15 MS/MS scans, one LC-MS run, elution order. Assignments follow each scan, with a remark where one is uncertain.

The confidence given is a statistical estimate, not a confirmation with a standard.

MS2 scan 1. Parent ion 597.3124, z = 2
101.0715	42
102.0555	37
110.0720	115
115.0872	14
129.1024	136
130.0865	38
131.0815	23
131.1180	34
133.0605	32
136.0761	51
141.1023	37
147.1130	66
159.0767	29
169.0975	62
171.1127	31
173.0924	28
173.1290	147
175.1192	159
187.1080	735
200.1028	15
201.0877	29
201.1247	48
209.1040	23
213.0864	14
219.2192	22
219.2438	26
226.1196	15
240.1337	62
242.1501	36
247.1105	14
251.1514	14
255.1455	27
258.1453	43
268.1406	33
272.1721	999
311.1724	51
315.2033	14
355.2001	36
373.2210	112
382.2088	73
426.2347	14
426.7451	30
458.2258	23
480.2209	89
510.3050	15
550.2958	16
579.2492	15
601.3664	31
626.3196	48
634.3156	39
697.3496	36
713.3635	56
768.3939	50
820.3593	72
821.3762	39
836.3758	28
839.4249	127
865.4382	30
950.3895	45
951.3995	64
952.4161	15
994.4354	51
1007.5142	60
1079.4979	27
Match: AEEKPAAAPAAAP - 99%
Precursor error: +1.2 ppm
Explained intensity: 30%
Bond coverage: 8 of 12
Neutral mass: 1192.610 Da
Peptide ends: one end was not made by the enzyme
Marked peaks: 187.11: y2 | 258.15: y3 | 426.23: y5 | 201.09: b2 | 458.23: b4 | 626.32: b6 | 697.35: b7 | 768.39: b8 | 865.44: b9 | 1007.51: b11 | 169.10: y2-H2O | 240.13: y3-H2O | 311.17: y4-H2O | 173.09: a2 | 355.20: int. EKP | 102.06: immonium E

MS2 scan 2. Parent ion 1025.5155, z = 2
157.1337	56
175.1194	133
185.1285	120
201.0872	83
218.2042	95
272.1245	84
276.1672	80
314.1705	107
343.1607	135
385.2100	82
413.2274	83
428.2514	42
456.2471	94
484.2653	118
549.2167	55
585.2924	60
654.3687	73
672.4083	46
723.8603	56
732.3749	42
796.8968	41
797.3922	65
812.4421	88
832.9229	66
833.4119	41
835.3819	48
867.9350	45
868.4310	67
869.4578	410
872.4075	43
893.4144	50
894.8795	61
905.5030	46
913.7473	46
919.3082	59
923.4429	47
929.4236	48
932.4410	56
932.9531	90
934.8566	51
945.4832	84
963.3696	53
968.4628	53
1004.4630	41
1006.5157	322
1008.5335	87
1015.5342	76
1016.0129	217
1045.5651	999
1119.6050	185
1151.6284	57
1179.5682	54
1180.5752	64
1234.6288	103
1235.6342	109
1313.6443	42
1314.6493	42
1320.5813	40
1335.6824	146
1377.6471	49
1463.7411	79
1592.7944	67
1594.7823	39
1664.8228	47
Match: LAEAAEQTDLHGGTGIAHTR as its M+2 isotope - 99%
Explained intensity: 59%
Bond coverage: 16 of 19
Neutral mass: 2049.016 Da (M+2 peak)
Marked peaks: 175.12: y1 | 276.17: y2 | 413.23: y3 | 484.27: y4 | 654.37: y6 | 812.44: y8 | 869.46: y9 | 1006.52: y10 | 1119.61: y11 | 1234.63: y12 | 1335.68: y13 | 1463.74: y14 | 732.37: y14(2+) | 1592.79: y15 | 796.90: y15(2+) | 867.94: y17(2+) | 185.13: b2 | 314.17: b3 | 385.21: b4 | 456.25: b5 | 585.29: b6 | 929.42: b9 | 1179.57: b11 | 723.86: y14-NH3(2+) | 923.44: y18-H2O(2+) | 1377.65: b14-NH3 | 157.13: a2 | 428.25: a5 | 1016.01: prec-NH3(2+) | 201.09: int. AE | 272.12: int. AEA | 343.16: int. AEAA | 797.39: y15(2+) 13C | 868.43: y17(2+) 13C | 1180.58: b11 13C | 1235.63: y12 13C

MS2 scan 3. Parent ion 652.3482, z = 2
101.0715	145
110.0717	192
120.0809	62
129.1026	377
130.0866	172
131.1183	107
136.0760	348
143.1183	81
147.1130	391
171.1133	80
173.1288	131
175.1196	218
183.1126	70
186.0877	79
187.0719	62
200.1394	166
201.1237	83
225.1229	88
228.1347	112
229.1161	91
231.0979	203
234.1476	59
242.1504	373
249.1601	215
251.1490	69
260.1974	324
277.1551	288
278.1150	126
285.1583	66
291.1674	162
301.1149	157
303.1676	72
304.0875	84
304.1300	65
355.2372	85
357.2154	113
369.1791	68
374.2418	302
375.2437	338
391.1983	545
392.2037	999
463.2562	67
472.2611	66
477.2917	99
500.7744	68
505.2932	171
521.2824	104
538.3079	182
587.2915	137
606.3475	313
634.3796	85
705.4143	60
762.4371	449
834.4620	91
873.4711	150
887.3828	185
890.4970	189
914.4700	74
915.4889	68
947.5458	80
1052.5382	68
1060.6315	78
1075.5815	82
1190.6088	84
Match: LN[Deamidated]GQQGVTITGSK - 98%
Precursor error: +3.0 ppm
Explained intensity: 32%
Bond coverage: 10 of 12
Neutral mass: 1302.682 Da
Marked peaks: 147.11: y1 | 234.15: y2 | 291.17: y3 | 505.29: y5 | 606.35: y6 | 705.41: y7 | 762.44: y8 | 890.50: y9 | 1075.58: y11 | 1190.61: y12 | 229.12: b2 | 129.10: y1-H2O | 130.09: y1-NH3 | 873.47: y9-NH3 | 500.77: y10-H2O(2+) | 587.29: y12-NH3(2+) | 1052.54: b11-H2O | 201.12: a2 | 285.16: int. QGV | 301.11: int. N[Deamidated]GQ | 101.07: immonium Q

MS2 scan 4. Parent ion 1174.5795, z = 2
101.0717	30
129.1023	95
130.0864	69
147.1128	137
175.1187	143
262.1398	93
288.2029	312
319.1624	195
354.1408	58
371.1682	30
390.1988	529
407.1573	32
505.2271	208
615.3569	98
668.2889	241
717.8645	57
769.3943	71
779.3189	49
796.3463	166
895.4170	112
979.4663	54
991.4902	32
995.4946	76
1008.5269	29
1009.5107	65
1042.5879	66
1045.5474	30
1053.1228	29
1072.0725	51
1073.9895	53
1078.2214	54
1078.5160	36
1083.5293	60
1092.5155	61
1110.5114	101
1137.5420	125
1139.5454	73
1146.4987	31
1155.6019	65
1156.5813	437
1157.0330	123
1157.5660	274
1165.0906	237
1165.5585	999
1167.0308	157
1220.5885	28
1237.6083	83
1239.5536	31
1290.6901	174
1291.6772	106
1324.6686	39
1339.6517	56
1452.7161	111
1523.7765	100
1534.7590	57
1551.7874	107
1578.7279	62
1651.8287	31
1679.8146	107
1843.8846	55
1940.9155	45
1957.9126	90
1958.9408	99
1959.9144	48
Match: QGNAIERPEIESQVQYDAGDK as its M+1 isotope - 90%
Explained intensity: 59%
Bond coverage: 14 of 20
Neutral mass: 2347.144 Da (M+1 peak)
Marked peaks: 147.11: y1 | 262.14: y2 | 319.16: y3 | 390.20: y4 | 505.23: y5 | 668.29: y6 | 796.35: y7 | 895.42: y8 | 1110.51: y10 | 1239.55: y11 | 1578.73: y14 | 371.17: b4 | 769.39: b7 | 995.49: b9 | 1237.61: b11 | 1324.67: b12 | 1452.72: b13 | 1551.79: b14 | 1679.81: b15 | 1957.91: b17 | 979.47: b17(2+) | 129.10: y1-H2O | 130.09: y1-NH3 | 779.32: y7-NH3 | 1958.94: y17-H2O | 1959.91: y17-NH3 | 354.14: b4-NH3 | 1220.59: b11-NH3 | 717.86: b13-H2O(2+) | 1534.76: b14-NH3 | 1940.92: b17-NH3 | 101.07: a1 | 1523.78: a14 | 1165.56: prec-NH3(2+) | 407.16: int. QYD

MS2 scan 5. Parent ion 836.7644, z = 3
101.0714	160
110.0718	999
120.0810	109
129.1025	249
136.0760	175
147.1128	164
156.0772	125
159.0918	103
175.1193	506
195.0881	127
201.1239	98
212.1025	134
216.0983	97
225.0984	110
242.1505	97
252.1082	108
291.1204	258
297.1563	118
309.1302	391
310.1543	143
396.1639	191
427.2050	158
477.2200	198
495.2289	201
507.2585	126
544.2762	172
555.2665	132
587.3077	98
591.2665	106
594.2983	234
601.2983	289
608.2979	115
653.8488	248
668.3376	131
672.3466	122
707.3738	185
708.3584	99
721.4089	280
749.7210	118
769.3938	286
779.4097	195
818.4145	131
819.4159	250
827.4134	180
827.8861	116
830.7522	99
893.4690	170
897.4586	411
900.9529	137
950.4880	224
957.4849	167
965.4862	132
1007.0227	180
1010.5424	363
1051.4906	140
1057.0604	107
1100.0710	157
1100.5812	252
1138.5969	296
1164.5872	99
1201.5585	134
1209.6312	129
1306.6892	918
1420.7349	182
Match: NGHSVVLWGHNPAQIQTLQHDR as its M+1 isotope - 99%
Explained intensity: 73%
Bond coverage: 18 of 21
Neutral mass: 2507.271 Da (M+1 peak)
Marked peaks: 175.12: y1 | 427.21: y3 | 555.27: y4 | 668.34: y5 | 769.39: y6 | 897.46: y7 | 1010.54: y8 | 1138.60: y9 | 1209.63: y10 | 1306.69: y11 | 653.85: y11(2+) | 1420.73: y12 | 779.41: y13(2+) | 900.95: y15(2+) | 957.48: y16(2+) | 1007.02: y17(2+) | 1100.07: y19(2+) | 309.13: b3 | 396.16: b4 | 495.23: b5 | 594.30: b6 | 707.37: b7 | 893.47: b8 | 950.49: b9 | 544.28: b10(2+) | 601.30: b11(2+) | 291.12: b3-H2O | 477.22: b5-H2O | 1100.58: b20-H2O(2+) | 830.75: prec-NH3(3+) | 195.09: int. GH | 212.10: int. NP | 225.10: int. HS | 242.15: int. QI | 252.11: int. HN | 297.16: int. PAQ | 101.07: immonium Q | 110.07: immonium H | 159.09: immonium W

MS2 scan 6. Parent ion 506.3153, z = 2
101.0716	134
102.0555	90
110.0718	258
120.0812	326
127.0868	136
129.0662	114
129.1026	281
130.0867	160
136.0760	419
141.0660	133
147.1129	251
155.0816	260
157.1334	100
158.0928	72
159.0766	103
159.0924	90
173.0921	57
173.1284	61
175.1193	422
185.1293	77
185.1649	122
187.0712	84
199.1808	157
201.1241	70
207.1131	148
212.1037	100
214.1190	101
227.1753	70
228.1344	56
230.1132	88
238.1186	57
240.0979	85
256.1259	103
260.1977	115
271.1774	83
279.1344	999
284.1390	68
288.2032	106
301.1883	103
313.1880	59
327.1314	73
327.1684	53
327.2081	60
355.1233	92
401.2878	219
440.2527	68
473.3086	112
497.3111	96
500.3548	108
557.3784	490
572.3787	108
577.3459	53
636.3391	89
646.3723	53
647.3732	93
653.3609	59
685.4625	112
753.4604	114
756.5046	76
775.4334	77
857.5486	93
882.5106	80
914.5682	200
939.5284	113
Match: PGTALVNVIK - 99%
Precursor error: +3.6 ppm
Explained intensity: 30%
Bond coverage: 9 of 9
Neutral mass: 1010.616 Da
Marked peaks: 147.11: y1 | 260.20: y2 | 473.31: y4 | 572.38: y5 | 685.46: y6 | 756.50: y7 | 857.55: y8 | 914.57: y9 | 155.08: b2 | 256.13: b3 | 327.17: b4 | 440.25: b5 | 653.36: b7 | 129.10: y1-H2O | 130.09: y1-NH3 | 238.12: b3-H2O | 636.34: b7-NH3 | 127.09: a2 | 228.13: a3 | 497.31: prec-H2O(2+) | 212.10: int. GTA-H2O | 230.11: int. GTA | 313.19: int. VNV

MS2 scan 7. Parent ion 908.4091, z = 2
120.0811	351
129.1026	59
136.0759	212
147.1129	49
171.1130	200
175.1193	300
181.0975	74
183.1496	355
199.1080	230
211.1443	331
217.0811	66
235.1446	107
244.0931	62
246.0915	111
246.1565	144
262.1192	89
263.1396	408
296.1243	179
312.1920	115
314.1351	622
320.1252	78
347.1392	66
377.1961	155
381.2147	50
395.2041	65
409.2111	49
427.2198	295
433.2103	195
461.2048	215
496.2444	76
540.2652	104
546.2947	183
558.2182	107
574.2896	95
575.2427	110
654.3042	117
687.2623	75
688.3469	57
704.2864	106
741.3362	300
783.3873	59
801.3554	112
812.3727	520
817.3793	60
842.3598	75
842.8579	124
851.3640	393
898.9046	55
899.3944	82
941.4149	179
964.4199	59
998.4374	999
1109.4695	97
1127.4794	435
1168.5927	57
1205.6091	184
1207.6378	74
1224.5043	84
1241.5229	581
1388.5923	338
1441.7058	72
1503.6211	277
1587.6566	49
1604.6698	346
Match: LPTDFNEGEASNYMAR as its M+1 isotope - 99%
Explained intensity: 82%
Bond coverage: 15 of 15
Neutral mass: 1814.804 Da (M+1 peak)
Marked peaks: 175.12: y1 | 246.16: y2 | 377.20: y3 | 540.27: y4 | 654.30: y5 | 741.34: y6 | 812.37: y7 | 941.41: y8 | 998.44: y9 | 1127.48: y10 | 1241.52: y11 | 1388.59: y12 | 1503.62: y13 | 1604.67: y14 | 851.36: y15(2+) | 211.14: b2 | 312.19: b3 | 427.22: b4 | 574.29: b5 | 817.38: b7 | 1109.47: y10-H2O | 1224.50: y11-NH3 | 842.36: y15-H2O(2+) | 842.86: y15-NH3(2+) | 409.21: b4-H2O | 183.15: a2 | 546.29: a5 | 898.90: prec-H2O(2+) | 899.39: prec-NH3(2+) | 171.11: int. PT-CO | 181.10: int. PT-H2O | 199.11: int. PT | 217.08: int. TD | 244.09: int. NE | 262.12: int. FN | 296.12: int. PTD-H2O | 314.14: int. PTD | 461.20: int. PTDF | 575.24: int. PTDFN | 704.29: int. PTDFNE | 120.08: immonium F | 136.08: immonium Y

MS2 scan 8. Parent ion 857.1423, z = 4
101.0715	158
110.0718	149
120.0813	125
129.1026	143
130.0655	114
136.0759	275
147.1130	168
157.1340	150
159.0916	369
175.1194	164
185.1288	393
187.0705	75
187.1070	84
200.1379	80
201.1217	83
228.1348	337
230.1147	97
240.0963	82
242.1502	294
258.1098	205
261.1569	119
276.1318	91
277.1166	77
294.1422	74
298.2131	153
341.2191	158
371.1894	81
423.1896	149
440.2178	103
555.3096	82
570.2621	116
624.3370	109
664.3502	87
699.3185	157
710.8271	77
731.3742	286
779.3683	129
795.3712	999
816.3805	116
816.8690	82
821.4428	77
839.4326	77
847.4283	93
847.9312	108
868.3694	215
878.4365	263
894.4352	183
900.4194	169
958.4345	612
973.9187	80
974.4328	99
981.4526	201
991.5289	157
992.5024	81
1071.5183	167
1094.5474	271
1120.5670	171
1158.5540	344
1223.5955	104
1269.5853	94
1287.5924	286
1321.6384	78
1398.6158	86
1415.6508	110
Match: GETQISDQLTGYGQWEYQANLNHAESQDNK as its M+1 isotope - 50% or anything else - 50%
Neutral mass: 3424.540 Da (M+1 peak)
Marked peaks: 147.11: y1 | 261.16: y2 | 1269.59: y11 | 816.38: y14(2+) | 973.92: y16(2+) | 187.07: b2 | 129.10: y1-H2O | 101.07: immonium Q | 110.07: immonium H | 136.08: immonium Y | 159.09: immonium W

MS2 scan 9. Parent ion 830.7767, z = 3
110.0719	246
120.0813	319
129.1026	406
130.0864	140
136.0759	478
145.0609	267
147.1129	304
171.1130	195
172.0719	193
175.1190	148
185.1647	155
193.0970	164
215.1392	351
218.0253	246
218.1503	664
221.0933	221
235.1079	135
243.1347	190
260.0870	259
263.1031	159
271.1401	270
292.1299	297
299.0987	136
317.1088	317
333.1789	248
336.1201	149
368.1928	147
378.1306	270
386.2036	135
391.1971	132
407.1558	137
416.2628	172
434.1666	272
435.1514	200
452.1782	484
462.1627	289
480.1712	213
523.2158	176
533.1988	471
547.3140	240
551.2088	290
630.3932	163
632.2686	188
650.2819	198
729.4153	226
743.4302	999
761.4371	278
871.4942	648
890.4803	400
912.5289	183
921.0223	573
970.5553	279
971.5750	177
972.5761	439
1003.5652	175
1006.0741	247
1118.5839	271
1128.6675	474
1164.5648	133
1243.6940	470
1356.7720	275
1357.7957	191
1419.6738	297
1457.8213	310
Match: SGDGYAVVGNLTLN[Deamidated]GVTKPVTLDAK - 99%
Precursor error: +2.8 ppm
Explained intensity: 75%
Bond coverage: 18 of 24
Neutral mass: 2489.308 Da
Marked peaks: 147.11: y1 | 218.15: y2 | 333.18: y3 | 547.31: y5 | 743.43: y7 | 972.58: y9 | 1128.67: y11 | 1243.69: y12 | 1356.77: y13 | 1457.82: y14 | 729.42: y14(2+) | 871.49: y17(2+) | 921.02: y18(2+) | 970.56: y19(2+) | 1006.07: y20(2+) | 145.06: b2 | 260.09: b3 | 317.11: b4 | 480.17: b5 | 551.21: b6 | 650.28: b7 | 1419.67: b15 | 129.10: y1-H2O | 130.09: y1-NH3 | 299.10: b4-H2O | 462.16: b5-H2O | 533.20: b6-H2O | 632.27: b7-H2O | 452.18: a5 | 523.22: a6 | 171.11: int. AV | 172.07: int. GN | 193.10: int. GY-CO | 215.14: int. LT | 221.09: int. GY | 235.11: int. YA | 271.14: int. VGN | 292.13: int. GYA | 336.12: int. DGY | 386.20: int. GNLT | 391.20: int. GYAV | 407.16: int. DGYA | 136.08: immonium Y

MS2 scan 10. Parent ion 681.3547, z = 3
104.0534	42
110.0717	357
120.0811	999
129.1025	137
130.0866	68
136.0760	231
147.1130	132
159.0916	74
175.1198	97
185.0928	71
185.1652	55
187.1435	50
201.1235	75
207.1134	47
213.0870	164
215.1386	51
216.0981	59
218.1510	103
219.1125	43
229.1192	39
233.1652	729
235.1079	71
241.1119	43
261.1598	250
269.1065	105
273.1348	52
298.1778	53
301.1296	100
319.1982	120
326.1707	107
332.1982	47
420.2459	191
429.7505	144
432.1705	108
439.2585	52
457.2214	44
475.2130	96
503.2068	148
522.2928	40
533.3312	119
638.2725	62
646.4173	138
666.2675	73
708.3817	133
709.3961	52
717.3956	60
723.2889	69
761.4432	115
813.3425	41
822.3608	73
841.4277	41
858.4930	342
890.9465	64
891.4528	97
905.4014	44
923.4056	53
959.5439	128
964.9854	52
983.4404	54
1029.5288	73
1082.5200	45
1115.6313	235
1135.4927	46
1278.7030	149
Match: LFAYMHYGVTPDILTTAK as its M+1 isotope - 99%
Explained intensity: 85%
Bond coverage: 15 of 17
Neutral mass: 2041.042 Da (M+1 peak)
Marked peaks: 147.11: y1 | 218.15: y2 | 319.20: y3 | 420.25: y4 | 533.33: y5 | 646.42: y6 | 761.44: y7 | 858.49: y8 | 429.75: y8(2+) | 959.54: y9 | 1115.63: y11 | 1278.70: y12 | 708.38: y13(2+) | 890.95: y16(2+) | 261.16: b2 | 332.20: b3 | 983.44: b8 | 1082.52: b9 | 129.10: y1-H2O | 130.09: y1-NH3 | 201.12: y2-NH3 | 233.17: a2 | 185.09: int. PD-CO | 187.14: int. LT-CO | 207.11: int. AY-CO | 213.09: int. PD | 215.14: int. LT | 219.11: int. FA | 229.12: int. DI | 235.11: int. AY | 241.11: int. MH-CO | 269.11: int. MH | 273.13: int. HY-CO | 298.18: int. VTP | 301.13: int. HY | 326.17: int. PDI | 432.17: int. YMH | 439.26: int. PDIL | 457.22: int. HYGV | 503.21: int. AYMH | 104.05: immonium M | 110.07: immonium H | 120.08: immonium F | 136.08: immonium Y | 891.45: y16(2+) 13C

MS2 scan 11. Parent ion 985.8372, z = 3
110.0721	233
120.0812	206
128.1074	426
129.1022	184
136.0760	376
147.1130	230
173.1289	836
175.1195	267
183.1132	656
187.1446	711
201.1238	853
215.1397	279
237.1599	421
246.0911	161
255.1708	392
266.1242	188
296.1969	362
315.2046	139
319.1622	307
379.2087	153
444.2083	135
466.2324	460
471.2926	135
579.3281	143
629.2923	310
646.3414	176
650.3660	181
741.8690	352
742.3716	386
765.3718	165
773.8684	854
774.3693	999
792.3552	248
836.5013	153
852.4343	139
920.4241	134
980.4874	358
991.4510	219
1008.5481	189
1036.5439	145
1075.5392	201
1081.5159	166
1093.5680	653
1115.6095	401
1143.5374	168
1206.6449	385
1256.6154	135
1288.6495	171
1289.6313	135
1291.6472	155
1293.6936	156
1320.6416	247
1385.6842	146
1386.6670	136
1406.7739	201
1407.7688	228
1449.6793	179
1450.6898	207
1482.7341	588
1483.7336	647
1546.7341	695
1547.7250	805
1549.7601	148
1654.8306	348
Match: VTLGGTDLATVHQLPPTLM[Oxidation]AQYYFGDK as its M+3 isotope - 90%
Explained intensity: 60%
Bond coverage: 12 of 26
Neutral mass: 2954.490 Da (M+3 peak)
Marked peaks: 147.11: y1 | 319.16: y3 | 466.23: y4 | 629.29: y5 | 792.36: y6 | 920.42: y7 | 991.45: y8 | 1449.68: y12 | 1546.73: y13 | 773.87: y13(2+) | 1291.65: y23(2+) | 201.12: b2 | 1293.69: b13 | 1406.77: b14 | 129.10: y1-H2O | 1385.68: y12-CH4SO | 1482.73: y13-CH4SO | 741.87: y13-CH4SO(2+) | 183.11: b2-H2O | 296.20: b3-H2O | 173.13: a2 | 379.21: int. HQL | 110.07: immonium H | 120.08: immonium F | 136.08: immonium Y | 742.37: y13-CH4SO(2+) 13C | 774.37: y13(2+) 13C | 1407.77: b14 13C | 1450.69: y12 13C | 1483.73: y13-CH4SO 13C | 1547.73: y13 13C

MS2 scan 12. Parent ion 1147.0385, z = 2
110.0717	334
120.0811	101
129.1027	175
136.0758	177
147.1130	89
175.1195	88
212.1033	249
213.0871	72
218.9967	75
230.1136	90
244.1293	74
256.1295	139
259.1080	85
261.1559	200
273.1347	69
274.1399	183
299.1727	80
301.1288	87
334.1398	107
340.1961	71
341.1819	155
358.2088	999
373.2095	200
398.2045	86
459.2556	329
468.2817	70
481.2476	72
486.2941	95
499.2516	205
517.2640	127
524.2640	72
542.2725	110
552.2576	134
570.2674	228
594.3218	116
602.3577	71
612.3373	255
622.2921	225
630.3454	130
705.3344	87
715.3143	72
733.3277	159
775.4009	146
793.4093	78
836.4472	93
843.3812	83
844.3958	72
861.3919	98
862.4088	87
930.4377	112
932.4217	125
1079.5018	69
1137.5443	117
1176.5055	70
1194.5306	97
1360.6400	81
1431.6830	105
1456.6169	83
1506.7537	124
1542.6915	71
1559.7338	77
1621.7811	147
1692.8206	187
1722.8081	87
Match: EFGVHYQAFDFDTLYTPNK as its M+1 isotope - 99%
Explained intensity: 62%
Bond coverage: 13 of 18
Neutral mass: 2292.062 Da (M+1 peak)
Marked peaks: 147.11: y1 | 261.16: y2 | 358.21: y3 | 459.26: y4 | 836.45: y7 | 1360.64: y11 | 1431.68: y12 | 1559.73: y13 | 1722.81: y14 | 930.44: y15(2+) | 334.14: b3 | 570.27: b5 | 733.33: b6 | 861.39: b7 | 932.42: b8 | 1079.50: b9 | 1194.53: b10 | 1456.62: b12 | 129.10: y1-H2O | 244.13: y2-NH3 | 340.20: y3-H2O | 341.18: y3-NH3 | 1542.69: y13-NH3 | 259.11: b2-H2O | 552.26: b5-H2O | 715.31: b6-H2O | 843.38: b7-H2O | 1176.51: b10-H2O | 542.27: a5 | 705.33: a6 | 1137.54: prec-H2O(2+) | 212.10: int. PN | 273.13: int. HY-CO | 301.13: int. HY | 110.07: immonium H | 120.08: immonium F | 136.08: immonium Y

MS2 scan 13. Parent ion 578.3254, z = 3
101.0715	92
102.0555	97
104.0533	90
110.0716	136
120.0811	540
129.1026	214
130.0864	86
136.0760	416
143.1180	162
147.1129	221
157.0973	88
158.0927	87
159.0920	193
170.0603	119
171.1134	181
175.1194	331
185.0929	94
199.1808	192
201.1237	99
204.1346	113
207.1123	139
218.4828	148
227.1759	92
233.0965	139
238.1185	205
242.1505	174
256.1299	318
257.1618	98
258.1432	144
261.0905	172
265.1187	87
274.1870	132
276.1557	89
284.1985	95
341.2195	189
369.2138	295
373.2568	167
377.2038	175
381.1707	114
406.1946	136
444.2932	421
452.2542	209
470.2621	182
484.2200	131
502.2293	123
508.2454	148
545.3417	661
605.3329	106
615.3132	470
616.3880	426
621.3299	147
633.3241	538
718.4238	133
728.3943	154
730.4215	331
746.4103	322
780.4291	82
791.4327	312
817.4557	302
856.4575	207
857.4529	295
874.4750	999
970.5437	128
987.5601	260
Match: PSAITYLLGSNATAVVR - 99%
Precursor error: +1.4 ppm
Explained intensity: 64%
Bond coverage: 14 of 16
Neutral mass: 1731.954 Da
Marked peaks: 175.12: y1 | 274.19: y2 | 373.26: y3 | 444.29: y4 | 545.34: y5 | 730.42: y7 | 817.46: y8 | 874.48: y9 | 987.56: y10 | 185.09: b2 | 256.13: b3 | 369.21: b4 | 470.26: b5 | 633.32: b6 | 746.41: b7 | 158.09: y1-NH3 | 257.16: y2-NH3 | 856.46: y9-H2O | 857.45: y9-NH3 | 238.12: b3-H2O | 452.25: b5-H2O | 615.31: b6-H2O | 728.39: b7-H2O | 157.10: a2 | 341.22: a4 | 605.33: a6 | 143.12: int. LG-CO | 171.11: int. LG | 199.18: int. LL-CO | 227.18: int. LL | 258.14: int. LGS | 265.12: int. TY | 284.20: int. LLG | 136.08: immonium Y

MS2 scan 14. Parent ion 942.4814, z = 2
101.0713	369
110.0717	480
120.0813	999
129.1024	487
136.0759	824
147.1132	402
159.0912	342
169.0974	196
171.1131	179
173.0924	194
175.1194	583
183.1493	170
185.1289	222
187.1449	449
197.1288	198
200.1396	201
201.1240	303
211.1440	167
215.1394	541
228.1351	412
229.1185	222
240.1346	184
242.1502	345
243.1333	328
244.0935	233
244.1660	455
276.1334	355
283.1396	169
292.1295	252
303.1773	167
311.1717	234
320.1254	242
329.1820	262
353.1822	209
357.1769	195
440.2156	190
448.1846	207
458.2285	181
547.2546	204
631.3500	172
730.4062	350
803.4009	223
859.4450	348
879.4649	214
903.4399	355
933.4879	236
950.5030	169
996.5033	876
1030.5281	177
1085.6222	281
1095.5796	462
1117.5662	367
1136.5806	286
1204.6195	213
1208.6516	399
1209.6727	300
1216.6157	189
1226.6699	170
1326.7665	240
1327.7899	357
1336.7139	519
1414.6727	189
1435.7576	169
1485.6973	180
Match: GDFQVQLVHEWLQQR as its M+1 isotope - 99%
Explained intensity: 34%
Bond coverage: 10 of 14
Neutral mass: 1882.948 Da (M+1 peak)
Marked peaks: 175.12: y1 | 303.18: y2 | 730.41: y5 | 859.45: y6 | 996.50: y7 | 1095.58: y8 | 1208.65: y9 | 1336.71: y10 | 320.13: b3 | 448.18: b4 | 547.25: b5 | 292.13: a3 | 101.07: immonium Q | 110.07: immonium H | 120.08: immonium F | 159.09: immonium W

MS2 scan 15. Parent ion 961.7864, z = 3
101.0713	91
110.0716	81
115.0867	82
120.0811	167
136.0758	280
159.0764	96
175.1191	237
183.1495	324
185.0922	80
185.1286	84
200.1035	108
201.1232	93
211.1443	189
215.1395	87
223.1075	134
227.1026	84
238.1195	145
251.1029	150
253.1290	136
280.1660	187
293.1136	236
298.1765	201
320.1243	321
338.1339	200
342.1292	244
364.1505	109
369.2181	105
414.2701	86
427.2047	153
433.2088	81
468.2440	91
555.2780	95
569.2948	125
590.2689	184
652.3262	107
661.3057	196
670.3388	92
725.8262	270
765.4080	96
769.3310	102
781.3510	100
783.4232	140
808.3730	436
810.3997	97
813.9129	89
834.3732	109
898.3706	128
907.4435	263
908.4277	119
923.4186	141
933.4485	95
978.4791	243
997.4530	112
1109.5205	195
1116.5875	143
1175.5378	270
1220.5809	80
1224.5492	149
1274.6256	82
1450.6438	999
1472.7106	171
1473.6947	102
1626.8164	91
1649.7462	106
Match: GTPLSAAETLYEAQPEDMAVFAYHDR as its M+1 isotope - 99%
Explained intensity: 61%
Bond coverage: 12 of 25
Neutral mass: 2882.337 Da (M+1 peak)
Marked peaks: 175.12: y1 | 427.20: y3 | 590.27: y4 | 661.31: y5 | 808.37: y6 | 907.44: y7 | 978.48: y8 | 1109.52: y9 | 1224.55: y10 | 1450.64: y12 | 725.83: y12(2+) | 1649.75: y14 | 159.08: b2 | 238.12: b3-H2O | 810.40: b9-H2O | 183.15: int. PL-CO | 200.10: int. AQ | 201.12: int. LS | 211.14: int. PL | 215.14: int. TL | 227.10: int. PE | 280.17: int. PLS-H2O | 293.11: int. YE | 298.18: int. PLS | 342.13: int. PED | 364.15: int. YEA | 569.29: int. PLSAAE | 101.07: immonium Q | 110.07: immonium H | 120.08: immonium F | 136.08: immonium Y

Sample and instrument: Cleavage enzyme: trypsin. What were the spectra measured on? Q Exactive.